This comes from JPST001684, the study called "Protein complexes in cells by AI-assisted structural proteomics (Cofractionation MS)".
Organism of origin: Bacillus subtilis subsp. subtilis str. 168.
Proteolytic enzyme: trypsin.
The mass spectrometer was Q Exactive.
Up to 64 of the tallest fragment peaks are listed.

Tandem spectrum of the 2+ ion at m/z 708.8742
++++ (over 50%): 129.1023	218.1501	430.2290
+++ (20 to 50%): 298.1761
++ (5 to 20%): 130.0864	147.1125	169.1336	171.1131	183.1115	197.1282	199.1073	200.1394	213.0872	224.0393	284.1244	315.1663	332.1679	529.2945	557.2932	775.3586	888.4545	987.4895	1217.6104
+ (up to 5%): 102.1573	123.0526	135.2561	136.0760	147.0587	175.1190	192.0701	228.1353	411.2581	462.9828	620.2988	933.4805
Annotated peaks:
y1-H2O+ 129.1023
y1-NH3+ 130.0864
y1+ 147.1125
int. VP-CO 169.1336
b2-NH3+ 183.1115
int. VP 197.1282
b2+ 200.1394
int. PD 213.0872
y2+ 218.1501
int. PDA 284.1244
b3+ 315.1663
y4+ 430.2290
y5+ 529.2945
b5+ 557.2932
b7+ 775.3586
b8+ 888.4545
y11+ 1217.6104
Possible identities:
* KADEISMLVPDAK: almost certain
Mods: none; Precursor error: +0.6 ppm; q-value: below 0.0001; Protein's organism: Bacillus subtilis; Neutral mass: 1415.734 Da; Order not fixed by the main ion series: K1-A2, E4-I5, S6-M7, P10-D11